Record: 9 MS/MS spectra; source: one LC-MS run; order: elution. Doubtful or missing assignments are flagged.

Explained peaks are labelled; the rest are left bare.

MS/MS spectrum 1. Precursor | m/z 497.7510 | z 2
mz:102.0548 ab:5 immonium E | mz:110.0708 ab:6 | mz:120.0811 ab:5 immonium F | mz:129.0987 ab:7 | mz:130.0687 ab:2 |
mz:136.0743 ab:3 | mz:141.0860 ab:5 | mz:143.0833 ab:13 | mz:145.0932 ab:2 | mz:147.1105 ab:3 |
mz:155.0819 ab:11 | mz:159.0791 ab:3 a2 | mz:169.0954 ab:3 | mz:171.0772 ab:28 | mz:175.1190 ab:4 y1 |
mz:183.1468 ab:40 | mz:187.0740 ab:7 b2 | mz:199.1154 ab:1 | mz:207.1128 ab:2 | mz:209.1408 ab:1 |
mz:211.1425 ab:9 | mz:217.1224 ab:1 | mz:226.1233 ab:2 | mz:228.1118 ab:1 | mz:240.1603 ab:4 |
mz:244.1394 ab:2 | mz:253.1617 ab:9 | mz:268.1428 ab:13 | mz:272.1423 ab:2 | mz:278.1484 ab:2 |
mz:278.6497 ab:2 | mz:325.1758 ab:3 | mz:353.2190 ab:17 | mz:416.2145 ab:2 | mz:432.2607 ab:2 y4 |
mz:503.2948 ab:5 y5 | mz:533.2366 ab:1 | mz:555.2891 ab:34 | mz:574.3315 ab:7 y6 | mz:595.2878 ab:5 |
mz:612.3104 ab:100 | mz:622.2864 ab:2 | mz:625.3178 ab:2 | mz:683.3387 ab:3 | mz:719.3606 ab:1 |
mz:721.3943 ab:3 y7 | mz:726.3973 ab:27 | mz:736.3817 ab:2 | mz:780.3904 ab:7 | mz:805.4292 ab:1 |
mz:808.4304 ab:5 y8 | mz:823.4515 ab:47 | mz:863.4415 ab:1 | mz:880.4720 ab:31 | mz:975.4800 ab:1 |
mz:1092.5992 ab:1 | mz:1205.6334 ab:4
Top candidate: GESFAASVAR
Certainty: 90%
Other contenders: none in contention
Mods: none
Mass error: -0.5 ppm
Share of listed intensity explained: 9%
Order not shown by the fragments: G1-E2, S7-A9

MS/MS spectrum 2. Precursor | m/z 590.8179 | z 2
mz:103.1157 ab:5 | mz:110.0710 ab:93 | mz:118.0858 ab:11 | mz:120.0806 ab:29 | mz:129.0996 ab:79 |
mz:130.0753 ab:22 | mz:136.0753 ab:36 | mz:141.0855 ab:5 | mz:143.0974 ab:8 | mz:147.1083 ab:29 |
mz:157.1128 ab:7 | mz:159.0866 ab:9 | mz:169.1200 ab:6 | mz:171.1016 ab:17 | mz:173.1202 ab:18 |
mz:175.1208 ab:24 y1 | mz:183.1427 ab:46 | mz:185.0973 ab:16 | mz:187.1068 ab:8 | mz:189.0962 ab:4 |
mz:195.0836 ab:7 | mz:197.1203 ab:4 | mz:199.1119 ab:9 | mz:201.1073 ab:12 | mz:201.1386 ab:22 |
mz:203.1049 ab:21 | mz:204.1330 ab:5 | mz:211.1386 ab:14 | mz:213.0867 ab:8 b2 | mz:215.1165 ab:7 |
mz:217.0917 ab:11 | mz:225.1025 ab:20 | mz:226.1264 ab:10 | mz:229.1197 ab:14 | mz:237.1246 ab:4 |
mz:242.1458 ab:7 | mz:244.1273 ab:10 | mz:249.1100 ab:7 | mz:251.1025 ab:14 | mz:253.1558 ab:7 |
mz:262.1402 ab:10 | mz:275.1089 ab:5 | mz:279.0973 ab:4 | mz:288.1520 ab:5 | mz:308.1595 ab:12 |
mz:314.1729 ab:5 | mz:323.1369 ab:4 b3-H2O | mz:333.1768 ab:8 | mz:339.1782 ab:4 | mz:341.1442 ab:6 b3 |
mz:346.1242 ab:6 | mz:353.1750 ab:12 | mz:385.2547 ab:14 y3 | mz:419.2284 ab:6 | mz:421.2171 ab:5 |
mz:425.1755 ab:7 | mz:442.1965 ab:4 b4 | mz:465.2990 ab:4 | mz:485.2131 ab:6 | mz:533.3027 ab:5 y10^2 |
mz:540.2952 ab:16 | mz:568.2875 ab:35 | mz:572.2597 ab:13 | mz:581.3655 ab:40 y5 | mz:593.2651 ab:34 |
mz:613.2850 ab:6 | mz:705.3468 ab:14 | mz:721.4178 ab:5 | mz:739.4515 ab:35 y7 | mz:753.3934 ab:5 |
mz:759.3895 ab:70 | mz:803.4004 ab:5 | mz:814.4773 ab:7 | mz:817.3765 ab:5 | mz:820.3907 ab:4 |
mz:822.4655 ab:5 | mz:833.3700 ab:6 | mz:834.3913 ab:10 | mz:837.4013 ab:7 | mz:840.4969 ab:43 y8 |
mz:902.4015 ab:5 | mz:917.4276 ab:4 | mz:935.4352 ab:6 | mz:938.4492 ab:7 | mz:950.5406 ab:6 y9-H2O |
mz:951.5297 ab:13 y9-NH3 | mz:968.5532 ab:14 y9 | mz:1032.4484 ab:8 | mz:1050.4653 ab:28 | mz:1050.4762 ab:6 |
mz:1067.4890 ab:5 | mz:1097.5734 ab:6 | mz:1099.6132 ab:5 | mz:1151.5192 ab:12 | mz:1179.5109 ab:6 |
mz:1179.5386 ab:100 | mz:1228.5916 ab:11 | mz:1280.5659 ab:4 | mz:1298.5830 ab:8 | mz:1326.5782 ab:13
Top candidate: DPQTGTPVPIR
Certainty: 45%
Other contenders: DPQTGTPVPLR, 45%
Probable co-eluting peptide: RTYFHETDEFIADK/3 at m/z 591.28, with y2 262.14, y3 333.18, b3 421.22, b4 568.29, b5 705.35, b6 834.39, y7 837.40, b7 935.44, y8 938.45, b8 1050.47, y9 1067.49, b9 1179.51, b10 1326.58

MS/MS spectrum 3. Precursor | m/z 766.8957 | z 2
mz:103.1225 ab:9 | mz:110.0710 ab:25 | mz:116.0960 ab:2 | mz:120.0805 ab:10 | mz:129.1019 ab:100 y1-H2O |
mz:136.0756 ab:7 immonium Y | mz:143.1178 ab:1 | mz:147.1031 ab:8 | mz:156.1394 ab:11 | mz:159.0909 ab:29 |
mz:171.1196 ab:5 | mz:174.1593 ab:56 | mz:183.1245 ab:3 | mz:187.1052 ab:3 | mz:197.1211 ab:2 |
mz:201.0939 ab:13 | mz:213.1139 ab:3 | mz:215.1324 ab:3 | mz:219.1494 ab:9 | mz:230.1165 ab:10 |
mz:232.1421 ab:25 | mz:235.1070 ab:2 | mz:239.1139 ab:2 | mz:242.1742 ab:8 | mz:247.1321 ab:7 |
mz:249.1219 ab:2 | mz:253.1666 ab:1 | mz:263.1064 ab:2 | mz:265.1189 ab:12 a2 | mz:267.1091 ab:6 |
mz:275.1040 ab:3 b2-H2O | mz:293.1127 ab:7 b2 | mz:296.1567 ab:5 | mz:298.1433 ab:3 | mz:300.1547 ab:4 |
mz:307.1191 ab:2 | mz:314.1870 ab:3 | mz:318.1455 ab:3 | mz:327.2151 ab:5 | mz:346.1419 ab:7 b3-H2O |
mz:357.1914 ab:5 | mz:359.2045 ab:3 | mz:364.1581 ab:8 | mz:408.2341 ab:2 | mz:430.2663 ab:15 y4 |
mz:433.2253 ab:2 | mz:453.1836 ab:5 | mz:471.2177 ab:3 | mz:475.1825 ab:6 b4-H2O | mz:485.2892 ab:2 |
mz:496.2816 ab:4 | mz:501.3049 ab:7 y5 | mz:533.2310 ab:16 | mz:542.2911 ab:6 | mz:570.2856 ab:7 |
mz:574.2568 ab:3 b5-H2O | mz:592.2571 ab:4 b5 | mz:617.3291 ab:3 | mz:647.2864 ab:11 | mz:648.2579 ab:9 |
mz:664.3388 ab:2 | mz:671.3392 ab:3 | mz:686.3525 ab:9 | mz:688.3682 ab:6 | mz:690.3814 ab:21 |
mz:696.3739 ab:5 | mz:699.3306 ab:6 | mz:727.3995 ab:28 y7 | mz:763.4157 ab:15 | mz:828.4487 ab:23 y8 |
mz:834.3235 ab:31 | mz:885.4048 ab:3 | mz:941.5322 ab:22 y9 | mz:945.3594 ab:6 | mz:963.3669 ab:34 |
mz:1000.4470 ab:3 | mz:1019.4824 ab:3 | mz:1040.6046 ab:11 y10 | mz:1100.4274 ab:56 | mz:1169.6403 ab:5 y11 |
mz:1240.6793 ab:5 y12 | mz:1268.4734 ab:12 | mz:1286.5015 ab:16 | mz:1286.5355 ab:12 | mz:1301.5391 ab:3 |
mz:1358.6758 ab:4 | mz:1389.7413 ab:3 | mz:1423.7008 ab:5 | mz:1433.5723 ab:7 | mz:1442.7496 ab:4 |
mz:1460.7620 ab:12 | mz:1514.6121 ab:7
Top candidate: EYAEVITPEAPSVK
Certainty: 99%
Other contenders: none in contention
Mods: none
Mass error: -0.1 ppm
Share of listed intensity explained: 28%
Order not shown by the fragments: E1-Y2, P8-E9, P11-K14

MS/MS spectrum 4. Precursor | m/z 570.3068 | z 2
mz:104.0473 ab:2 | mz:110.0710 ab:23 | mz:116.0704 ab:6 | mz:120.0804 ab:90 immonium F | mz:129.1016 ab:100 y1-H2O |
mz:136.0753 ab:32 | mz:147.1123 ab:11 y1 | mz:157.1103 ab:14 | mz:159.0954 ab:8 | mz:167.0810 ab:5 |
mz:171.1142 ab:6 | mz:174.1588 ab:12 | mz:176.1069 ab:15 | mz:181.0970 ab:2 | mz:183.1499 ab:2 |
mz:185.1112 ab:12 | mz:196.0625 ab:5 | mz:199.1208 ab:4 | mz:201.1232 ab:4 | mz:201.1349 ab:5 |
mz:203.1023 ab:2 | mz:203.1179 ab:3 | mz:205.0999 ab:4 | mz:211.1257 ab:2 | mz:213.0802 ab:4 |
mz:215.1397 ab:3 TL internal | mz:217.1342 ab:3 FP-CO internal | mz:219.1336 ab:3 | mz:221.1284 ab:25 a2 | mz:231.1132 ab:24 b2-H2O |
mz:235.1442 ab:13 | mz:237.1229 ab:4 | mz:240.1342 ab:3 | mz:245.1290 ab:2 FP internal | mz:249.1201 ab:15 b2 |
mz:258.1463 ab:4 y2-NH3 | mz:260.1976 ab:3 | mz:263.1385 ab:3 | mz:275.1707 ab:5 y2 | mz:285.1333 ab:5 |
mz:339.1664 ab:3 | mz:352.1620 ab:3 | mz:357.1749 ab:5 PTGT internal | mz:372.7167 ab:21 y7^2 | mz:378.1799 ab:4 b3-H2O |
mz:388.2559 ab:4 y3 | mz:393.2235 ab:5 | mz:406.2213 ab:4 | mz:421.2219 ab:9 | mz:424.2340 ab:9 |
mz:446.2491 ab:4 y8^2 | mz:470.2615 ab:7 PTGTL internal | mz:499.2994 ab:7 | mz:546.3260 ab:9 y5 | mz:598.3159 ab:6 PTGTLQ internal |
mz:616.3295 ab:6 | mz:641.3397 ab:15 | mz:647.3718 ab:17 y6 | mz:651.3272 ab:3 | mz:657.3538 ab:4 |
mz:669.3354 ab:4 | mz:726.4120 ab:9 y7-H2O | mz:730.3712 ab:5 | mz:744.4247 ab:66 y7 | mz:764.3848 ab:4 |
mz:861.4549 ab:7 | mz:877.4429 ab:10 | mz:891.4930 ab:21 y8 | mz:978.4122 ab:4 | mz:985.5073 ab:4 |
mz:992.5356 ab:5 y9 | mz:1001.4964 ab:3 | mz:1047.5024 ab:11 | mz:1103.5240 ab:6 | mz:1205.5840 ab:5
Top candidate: FTFPTGTLQK
Certainty: 99%
Other contenders: none in contention
Mods: none
Mass error: -2.8 ppm
Share of listed intensity explained: 58%
Order not shown by the fragments: G6-T7

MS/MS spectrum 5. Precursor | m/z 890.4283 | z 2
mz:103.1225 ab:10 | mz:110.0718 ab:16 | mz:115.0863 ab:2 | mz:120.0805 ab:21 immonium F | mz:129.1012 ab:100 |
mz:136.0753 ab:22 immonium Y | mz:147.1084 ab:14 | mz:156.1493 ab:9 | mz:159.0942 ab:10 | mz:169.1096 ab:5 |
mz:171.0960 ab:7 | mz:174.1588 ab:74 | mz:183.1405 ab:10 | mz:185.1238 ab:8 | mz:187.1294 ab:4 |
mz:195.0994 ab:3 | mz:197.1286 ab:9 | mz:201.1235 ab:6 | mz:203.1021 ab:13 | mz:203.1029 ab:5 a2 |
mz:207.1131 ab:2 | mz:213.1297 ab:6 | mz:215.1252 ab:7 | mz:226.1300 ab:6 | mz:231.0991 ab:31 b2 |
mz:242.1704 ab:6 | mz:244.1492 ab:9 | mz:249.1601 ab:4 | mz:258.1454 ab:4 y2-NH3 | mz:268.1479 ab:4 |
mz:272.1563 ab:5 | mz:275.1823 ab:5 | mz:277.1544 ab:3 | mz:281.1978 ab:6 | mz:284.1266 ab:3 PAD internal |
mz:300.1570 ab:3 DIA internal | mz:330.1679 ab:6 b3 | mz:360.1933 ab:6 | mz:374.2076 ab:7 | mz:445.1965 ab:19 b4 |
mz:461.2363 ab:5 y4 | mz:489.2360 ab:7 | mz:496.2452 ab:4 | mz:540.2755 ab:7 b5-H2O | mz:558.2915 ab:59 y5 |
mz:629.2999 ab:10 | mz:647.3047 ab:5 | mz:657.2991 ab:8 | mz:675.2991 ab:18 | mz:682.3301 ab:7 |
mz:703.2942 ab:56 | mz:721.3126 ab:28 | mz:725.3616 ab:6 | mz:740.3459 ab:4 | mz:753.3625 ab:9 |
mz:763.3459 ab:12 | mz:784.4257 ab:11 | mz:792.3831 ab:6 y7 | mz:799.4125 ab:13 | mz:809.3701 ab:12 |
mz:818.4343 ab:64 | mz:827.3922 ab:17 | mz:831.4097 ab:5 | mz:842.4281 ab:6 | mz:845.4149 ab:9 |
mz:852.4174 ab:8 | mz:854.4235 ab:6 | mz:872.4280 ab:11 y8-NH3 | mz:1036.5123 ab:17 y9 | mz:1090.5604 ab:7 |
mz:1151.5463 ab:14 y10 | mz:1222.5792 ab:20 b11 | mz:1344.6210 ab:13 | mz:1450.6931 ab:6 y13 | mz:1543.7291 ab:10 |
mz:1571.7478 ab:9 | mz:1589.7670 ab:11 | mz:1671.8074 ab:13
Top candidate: TEVDIADFPAYPADQK
Certainty: 99%
Other contenders: none in contention
Mods: none
Mass error: +3.2 ppm
Share of listed intensity explained: 25%
Order not shown by the fragments: T1-E2, I5-A6, F8-P9, A10-Y11, A13-K16

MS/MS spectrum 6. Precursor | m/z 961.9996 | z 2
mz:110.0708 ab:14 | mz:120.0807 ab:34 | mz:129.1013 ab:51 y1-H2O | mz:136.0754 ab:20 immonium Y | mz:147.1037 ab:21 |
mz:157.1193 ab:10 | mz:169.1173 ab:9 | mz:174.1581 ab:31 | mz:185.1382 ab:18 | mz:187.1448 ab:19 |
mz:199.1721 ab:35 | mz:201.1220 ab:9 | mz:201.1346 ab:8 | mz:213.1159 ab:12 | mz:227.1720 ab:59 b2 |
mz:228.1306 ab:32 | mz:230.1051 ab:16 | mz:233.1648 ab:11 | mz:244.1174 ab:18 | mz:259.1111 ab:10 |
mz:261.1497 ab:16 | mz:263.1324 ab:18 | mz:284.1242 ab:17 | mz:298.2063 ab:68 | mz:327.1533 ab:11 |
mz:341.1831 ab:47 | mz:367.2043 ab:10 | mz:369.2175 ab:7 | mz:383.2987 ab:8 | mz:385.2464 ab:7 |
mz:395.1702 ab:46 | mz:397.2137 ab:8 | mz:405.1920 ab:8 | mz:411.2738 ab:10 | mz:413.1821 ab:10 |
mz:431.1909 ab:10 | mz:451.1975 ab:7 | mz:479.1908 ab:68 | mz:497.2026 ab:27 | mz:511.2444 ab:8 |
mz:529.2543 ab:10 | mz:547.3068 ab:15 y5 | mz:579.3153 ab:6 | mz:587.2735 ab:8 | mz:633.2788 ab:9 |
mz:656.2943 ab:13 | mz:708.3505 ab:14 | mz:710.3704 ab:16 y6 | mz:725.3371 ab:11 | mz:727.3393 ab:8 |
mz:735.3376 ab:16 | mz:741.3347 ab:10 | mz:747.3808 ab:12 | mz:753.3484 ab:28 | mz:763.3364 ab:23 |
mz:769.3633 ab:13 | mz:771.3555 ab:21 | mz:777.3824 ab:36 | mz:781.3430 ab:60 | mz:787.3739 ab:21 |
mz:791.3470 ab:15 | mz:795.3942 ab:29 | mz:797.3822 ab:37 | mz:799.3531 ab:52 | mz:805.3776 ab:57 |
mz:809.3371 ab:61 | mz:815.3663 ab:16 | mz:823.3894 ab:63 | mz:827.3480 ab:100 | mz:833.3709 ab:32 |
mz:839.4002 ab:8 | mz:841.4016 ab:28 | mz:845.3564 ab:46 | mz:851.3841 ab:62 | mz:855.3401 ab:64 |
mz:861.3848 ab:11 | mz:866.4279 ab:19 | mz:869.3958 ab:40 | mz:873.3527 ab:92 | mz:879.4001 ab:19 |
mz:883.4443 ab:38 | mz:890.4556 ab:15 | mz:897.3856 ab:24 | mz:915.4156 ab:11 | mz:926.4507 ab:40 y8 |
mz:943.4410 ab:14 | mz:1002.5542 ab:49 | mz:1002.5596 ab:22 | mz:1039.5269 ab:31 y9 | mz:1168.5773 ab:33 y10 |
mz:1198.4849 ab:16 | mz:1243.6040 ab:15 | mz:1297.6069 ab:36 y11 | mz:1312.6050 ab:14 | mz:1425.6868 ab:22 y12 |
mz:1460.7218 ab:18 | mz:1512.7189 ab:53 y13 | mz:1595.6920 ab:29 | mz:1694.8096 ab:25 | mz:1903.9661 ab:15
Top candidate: LLALSQEELESYSAELK
Certainty: 90%
Other contenders: none in contention
Mods: none
Mass error: -2.0 ppm
Share of listed intensity explained: 15%
Order not shown by the fragments: A3-L4, E10-S11, S13-K17

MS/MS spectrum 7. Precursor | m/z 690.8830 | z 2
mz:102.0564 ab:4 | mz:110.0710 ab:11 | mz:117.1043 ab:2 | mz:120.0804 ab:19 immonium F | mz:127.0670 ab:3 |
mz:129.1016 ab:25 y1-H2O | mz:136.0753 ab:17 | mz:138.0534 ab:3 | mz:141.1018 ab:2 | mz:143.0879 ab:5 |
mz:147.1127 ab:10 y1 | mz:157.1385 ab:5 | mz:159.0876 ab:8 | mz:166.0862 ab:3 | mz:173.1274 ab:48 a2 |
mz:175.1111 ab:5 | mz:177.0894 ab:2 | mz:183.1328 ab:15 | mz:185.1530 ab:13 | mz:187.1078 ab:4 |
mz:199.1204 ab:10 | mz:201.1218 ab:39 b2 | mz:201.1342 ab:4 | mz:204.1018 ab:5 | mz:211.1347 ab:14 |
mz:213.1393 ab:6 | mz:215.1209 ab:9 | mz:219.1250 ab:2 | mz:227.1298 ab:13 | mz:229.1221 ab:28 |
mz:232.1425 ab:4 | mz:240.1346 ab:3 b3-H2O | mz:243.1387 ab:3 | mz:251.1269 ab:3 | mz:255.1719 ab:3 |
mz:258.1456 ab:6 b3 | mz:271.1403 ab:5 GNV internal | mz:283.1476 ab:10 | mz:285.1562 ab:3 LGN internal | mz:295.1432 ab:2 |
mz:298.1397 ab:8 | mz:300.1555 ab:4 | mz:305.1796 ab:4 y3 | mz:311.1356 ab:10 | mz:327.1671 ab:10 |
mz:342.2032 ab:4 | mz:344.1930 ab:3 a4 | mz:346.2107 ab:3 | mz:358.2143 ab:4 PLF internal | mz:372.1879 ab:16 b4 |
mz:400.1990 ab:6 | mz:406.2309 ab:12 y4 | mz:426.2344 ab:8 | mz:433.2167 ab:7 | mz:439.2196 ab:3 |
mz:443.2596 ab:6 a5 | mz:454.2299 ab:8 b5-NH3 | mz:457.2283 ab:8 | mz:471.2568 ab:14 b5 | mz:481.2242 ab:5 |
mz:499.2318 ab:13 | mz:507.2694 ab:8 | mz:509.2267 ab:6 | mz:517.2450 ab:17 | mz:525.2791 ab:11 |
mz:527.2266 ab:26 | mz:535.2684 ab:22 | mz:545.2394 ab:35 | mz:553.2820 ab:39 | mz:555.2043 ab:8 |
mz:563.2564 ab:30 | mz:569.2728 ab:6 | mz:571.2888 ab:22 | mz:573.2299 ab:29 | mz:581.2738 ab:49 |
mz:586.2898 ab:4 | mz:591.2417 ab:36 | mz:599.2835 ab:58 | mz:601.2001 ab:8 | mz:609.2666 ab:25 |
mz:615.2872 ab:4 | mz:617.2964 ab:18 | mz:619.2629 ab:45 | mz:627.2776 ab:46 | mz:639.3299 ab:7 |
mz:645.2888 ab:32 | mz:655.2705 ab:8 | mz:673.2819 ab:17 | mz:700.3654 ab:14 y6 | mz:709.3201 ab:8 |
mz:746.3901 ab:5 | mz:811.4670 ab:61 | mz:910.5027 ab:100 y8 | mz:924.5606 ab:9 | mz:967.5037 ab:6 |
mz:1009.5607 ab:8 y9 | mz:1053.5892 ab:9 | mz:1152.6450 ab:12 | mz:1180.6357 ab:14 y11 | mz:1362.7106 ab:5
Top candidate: SLGNVPLFFTSAK
Certainty: 99%
Other contenders: none in contention
Mods: none
Mass error: +4.7 ppm
Share of listed intensity explained: 26%
Order not shown by the fragments: S1-L2, P6-L7, S11-A12

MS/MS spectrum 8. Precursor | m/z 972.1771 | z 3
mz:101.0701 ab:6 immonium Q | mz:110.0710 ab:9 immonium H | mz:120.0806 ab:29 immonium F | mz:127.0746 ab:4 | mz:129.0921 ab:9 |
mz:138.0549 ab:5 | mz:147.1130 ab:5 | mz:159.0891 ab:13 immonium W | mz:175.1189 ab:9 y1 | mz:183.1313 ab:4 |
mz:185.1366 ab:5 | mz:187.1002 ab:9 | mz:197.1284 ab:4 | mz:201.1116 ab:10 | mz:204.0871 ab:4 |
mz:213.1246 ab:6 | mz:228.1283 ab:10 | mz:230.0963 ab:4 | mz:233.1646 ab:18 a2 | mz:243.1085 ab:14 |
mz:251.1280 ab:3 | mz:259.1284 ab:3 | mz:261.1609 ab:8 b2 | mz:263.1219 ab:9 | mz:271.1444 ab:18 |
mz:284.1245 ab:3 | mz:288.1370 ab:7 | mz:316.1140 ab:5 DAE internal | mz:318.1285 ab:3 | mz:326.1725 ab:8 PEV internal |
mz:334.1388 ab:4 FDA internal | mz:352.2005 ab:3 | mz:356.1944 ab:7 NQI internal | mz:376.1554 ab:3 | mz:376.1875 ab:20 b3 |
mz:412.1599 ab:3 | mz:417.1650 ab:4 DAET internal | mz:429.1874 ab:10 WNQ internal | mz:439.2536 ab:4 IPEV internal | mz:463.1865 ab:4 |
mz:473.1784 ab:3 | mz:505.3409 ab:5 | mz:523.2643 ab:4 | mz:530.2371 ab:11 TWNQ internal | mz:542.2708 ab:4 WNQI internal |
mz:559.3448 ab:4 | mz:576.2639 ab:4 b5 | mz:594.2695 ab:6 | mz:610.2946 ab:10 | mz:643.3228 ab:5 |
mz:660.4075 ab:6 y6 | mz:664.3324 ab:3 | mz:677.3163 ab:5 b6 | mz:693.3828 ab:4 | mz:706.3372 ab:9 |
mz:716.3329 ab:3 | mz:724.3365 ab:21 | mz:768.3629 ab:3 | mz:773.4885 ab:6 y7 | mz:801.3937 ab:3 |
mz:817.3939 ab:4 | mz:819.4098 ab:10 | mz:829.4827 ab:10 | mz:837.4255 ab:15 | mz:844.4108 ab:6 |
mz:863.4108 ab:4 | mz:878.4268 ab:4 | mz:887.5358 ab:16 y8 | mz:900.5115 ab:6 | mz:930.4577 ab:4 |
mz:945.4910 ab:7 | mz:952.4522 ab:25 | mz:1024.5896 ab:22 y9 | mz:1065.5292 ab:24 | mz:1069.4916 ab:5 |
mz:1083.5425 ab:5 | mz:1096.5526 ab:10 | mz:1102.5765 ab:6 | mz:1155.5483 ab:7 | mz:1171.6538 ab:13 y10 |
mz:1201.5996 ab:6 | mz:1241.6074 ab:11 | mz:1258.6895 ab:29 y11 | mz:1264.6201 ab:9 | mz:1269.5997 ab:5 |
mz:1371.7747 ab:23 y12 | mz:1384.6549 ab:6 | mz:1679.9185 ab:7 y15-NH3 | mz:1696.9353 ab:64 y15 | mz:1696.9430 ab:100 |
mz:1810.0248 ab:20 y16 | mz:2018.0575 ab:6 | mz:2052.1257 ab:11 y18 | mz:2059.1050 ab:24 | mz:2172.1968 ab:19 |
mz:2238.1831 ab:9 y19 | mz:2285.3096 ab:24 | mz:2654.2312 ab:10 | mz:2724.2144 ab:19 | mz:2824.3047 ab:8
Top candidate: LFDAETWNQIPEVLSFHNLTITGLR
Certainty: 99%
Other contenders: none in contention
Mods: none
Mass error: +2.4 ppm
Share of listed intensity explained: 39%
Order not shown by the fragments: L1-F2, A4-E5, N8-Q9, P11-V13, T20-L24

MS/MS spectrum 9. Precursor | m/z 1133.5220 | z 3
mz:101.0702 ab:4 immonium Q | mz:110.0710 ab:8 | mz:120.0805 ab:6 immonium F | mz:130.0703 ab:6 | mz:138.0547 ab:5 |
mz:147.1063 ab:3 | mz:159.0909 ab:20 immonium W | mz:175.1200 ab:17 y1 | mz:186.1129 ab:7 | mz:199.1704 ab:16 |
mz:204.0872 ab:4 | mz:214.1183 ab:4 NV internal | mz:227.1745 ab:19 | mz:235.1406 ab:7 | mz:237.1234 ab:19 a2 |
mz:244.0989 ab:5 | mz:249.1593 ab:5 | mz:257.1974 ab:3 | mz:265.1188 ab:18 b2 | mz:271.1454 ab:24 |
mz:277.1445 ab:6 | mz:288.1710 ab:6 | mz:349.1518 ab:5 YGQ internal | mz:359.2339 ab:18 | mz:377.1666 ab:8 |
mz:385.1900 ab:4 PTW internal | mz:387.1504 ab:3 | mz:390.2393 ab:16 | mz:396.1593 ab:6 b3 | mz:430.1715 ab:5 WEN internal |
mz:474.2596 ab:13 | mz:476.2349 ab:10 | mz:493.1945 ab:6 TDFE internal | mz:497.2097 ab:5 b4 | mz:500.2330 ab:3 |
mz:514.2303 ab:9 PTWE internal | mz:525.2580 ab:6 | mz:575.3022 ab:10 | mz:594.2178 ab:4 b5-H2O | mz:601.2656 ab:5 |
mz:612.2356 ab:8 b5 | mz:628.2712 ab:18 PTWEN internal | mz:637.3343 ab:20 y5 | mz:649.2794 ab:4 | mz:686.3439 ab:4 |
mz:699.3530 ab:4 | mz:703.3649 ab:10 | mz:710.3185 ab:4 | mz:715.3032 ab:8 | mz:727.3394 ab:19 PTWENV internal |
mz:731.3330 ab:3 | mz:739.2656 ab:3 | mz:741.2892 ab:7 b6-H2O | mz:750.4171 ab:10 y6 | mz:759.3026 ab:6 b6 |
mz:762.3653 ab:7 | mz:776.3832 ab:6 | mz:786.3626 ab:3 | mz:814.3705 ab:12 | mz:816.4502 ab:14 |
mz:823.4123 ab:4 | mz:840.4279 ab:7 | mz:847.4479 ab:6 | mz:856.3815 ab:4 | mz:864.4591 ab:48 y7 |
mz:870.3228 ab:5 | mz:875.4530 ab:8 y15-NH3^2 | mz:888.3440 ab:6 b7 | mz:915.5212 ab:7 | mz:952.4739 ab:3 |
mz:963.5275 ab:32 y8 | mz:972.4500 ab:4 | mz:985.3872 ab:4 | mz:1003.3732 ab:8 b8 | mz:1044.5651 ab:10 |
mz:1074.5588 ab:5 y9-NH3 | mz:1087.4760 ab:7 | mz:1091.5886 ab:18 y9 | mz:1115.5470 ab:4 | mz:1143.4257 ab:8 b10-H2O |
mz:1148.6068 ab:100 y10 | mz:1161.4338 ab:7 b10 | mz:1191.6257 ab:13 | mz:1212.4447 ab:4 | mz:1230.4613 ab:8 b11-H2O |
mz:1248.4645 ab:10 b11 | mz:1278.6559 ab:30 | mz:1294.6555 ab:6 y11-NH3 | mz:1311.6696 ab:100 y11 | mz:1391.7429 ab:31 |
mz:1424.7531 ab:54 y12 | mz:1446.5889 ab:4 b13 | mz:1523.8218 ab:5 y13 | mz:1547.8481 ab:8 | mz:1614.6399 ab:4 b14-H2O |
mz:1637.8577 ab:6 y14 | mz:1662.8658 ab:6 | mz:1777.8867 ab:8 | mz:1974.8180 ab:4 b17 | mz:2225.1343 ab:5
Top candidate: TYMTDFEDSASPTWENVIYGQVNLYDAIR
Certainty: 99%
Other contenders: none in contention
Mods: none
Mass error: -0.2 ppm
Share of listed intensity explained: 59%
Order not shown by the fragments: T1-Y2, S9-A10, P12-T13, W14-E15, Y25-I28
Probable co-eluting peptide: IIYVDDGVLSFEVLQVVDDK/2 at m/z 1133.60, with b2 227.17, y3 377.17, b3 390.24, y4 476.23, y5 575.30, y6 703.36, b7 776.38, y7 816.45, y8 915.52, y9 1044.57, y10 1191.63, y11 1278.66, y12 1391.74, y15 1662.87, y16 1777.89

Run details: The proteins underwent trypsin digestion.